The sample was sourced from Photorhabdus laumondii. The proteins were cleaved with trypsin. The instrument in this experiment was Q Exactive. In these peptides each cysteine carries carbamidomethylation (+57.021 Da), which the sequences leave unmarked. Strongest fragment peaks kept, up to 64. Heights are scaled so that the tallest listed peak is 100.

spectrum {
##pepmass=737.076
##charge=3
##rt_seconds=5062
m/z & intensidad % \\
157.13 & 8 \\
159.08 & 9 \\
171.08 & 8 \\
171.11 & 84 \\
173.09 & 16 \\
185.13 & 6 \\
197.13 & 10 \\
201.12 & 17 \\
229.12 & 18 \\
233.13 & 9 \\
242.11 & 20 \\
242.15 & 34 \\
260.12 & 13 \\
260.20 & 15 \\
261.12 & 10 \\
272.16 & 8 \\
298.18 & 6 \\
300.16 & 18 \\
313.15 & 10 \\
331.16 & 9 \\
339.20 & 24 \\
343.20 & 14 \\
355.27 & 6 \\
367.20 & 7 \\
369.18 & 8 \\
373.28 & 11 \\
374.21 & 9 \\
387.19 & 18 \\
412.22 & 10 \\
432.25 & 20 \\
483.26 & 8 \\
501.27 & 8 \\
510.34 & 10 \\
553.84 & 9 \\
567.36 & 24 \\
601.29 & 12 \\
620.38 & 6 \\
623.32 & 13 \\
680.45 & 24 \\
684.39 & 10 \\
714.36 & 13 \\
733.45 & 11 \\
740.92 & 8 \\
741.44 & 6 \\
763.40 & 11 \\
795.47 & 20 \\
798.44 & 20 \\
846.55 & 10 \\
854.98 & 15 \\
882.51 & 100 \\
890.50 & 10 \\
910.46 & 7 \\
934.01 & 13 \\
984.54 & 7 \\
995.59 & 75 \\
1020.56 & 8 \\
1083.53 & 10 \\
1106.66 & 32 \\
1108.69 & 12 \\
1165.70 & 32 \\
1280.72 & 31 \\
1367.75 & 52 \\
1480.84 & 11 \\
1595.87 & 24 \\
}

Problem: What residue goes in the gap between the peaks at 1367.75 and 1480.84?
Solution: The separation is 113.09, consistent with leucine or isoleucine (L/I) at residue mass 113.08.

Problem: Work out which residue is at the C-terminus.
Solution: Lysine, i.e. K.

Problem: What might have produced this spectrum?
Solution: GLATSAIDLSDGLISDLGHILK, 0.99

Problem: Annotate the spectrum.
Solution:
| m/z | ion |
|---|---|
| 157.13 | internal LA-CO |
| 159.08 | internal SA |
| 171.11 | b2 |
| 173.09 | internal AT |
| 185.13 | internal LA |
| 201.12 | internal LS |
| 229.12 | internal ID |
| 242.11 | internal ATS-H2O |
| 242.15 | b3 |
| 260.12 | internal ATS |
| 260.20 | y2 |
| 272.16 | internal SAI |
| 300.16 | internal AID |
| 331.16 | internal ATSA |
| 343.20 | b4 |
| 355.27 | y3-H2O |
| 373.28 | y3 |
| 387.19 | internal SAID |
| 412.22 | b5-H2O |
| 483.26 | b6-H2O |
| 501.27 | b6 |
| 510.34 | y4 |
| 567.36 | y5 |
| 680.45 | y6 |
| 684.39 | y13++ |
| 740.92 | y14++ |
| 795.47 | y7 |
| 798.44 | y15++ |
| 854.98 | y16++ |
| 882.51 | y8 |
| 890.50 | y17++ |
| 934.01 | y18++ |
| 984.54 | y19++ |
| 995.59 | y9 |
| 1083.53 | b12-H2O |
| 1108.69 | y10 |
| 1165.70 | y11 |
| 1280.72 | y12 |
| 1367.75 | y13 |
| 1480.84 | y14 |
| 1595.87 | y15 |

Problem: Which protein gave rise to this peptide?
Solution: Thiamine-monophosphate kinase (thiL, A0A6L9JI49), residues 205 to 226.

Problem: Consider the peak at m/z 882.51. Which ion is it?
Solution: Assignment for m/z 882.51: y8, i.e. the last 8 residues (SDLGHILK), charge 1+.

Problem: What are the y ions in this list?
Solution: y2, y3, y4, y5, y6, y7, y8, y9, y10, y11, y12, y13, y14, y15, y16, y17, y18 and y19.

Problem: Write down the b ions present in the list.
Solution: b2, b3, b4 and b6.